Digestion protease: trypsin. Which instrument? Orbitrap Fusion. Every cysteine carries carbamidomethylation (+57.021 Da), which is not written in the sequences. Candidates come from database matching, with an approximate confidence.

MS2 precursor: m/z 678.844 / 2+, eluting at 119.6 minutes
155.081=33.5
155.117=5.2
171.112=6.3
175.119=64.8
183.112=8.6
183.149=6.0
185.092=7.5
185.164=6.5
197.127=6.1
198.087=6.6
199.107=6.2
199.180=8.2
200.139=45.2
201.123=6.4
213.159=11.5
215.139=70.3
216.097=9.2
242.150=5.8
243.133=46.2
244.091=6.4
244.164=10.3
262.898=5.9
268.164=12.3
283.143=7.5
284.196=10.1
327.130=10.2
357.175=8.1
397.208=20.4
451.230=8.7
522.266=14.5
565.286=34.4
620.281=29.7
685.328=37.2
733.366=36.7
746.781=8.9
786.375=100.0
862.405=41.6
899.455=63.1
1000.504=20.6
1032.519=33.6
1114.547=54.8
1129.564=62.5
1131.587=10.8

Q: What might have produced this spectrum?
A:
1. LENTLTYAFER (0.99)

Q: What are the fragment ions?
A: 786.38 (y6), 215.14 (a2), 175.12 (y1), 899.46 (y7), 1114.55 (y9), 243.13 (b2), 685.33 (y5), 1000.50 (y8), 522.27 (y4), 216.10 (internal NT), 451.23 (y3), 357.18 (b3), 198.09 (internal NT-H2O), 244.09 (internal EN)

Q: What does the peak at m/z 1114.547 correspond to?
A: Identity of m/z 1114.547: y9 - the last 9 residues (NTLTYAFER), charge 1+.

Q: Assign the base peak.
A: m/z 786.375 is identified as y6, representing the last 6 residues (TYAFER), charge 1+.

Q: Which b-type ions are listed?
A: b2 and b3.